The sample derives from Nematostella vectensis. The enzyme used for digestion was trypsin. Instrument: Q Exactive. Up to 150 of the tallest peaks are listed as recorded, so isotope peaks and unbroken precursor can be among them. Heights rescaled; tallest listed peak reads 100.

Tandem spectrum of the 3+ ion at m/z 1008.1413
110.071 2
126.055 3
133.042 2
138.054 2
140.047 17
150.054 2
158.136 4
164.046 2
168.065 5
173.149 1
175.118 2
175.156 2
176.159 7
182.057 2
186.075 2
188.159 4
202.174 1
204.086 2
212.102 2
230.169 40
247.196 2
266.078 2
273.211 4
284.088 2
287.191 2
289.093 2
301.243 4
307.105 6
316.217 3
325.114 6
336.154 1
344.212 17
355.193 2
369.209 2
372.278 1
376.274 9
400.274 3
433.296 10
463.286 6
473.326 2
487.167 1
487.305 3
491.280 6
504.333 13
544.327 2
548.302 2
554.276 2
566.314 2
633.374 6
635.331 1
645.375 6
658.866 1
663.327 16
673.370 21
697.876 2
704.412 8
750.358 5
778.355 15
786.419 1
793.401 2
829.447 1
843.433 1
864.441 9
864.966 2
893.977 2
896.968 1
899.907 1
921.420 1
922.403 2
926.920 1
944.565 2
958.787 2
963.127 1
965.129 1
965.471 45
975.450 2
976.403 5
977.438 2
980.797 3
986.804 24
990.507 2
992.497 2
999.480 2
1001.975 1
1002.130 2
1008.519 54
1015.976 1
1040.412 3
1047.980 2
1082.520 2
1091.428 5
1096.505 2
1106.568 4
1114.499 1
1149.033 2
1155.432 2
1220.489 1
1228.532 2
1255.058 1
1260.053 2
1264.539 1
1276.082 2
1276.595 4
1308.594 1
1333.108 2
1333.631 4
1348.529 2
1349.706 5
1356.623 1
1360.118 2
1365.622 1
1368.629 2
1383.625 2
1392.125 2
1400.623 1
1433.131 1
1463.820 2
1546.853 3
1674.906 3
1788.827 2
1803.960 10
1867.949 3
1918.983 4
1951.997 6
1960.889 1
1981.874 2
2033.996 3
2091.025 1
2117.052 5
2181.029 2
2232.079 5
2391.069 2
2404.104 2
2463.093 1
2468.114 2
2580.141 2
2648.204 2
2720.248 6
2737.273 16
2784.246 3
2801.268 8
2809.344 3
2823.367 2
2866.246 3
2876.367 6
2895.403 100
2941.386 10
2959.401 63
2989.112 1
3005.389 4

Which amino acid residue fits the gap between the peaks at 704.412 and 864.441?
A difference of 160.029 is observed; it matches cysteine (C) with carbamidomethylation, residue mass 160.031.

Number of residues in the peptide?
Peptide length = 20 residues.

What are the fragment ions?
376.27 y1 +K[TMT6plex] | 433.30 y2 +G | 504.33 y3 +A | 633.37 y4 +E | 704.41 y5 +A | 864.44 y6 +C[Carbamidomethyl] | 1106.57 y8 +EI | 1463.82 y9 +K[TMT6plex] | 1867.95 y12 +EQM[Oxidation] | 344.21 b1 +[TMT6plex]-N | 491.28 b2 +F | 548.30 b3 +G | 663.33 b4 +D | 778.36 b5 +D | 1040.41 b7 +M[Oxidation]D | 1155.43 b8 +D | 487.31 y3-NH3 | 1546.85 y10-CH4SO | 1803.96 y12-CH4SO | 1918.98 y13-CH4SO | 2468.11 y18-CH4SO | 1220.49 b9-CH4SO | 1981.87 b13-CH4SO | 316.22 a1 | 463.29 a2 | 635.33 a4 | 750.36 a5 | 986.80 prec-CH4SO³⁺ | 1002.13 prec-H2O³⁺ | 133.04 imm C(cam) | 230.17 whole tag

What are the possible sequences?
[TMT6plex]-NFGDDM[Oxidation]DDEQM[Oxidation]K[TMT6plex]EIC[Carbamidomethyl]AEAGK[TMT6plex] [confident, 99%]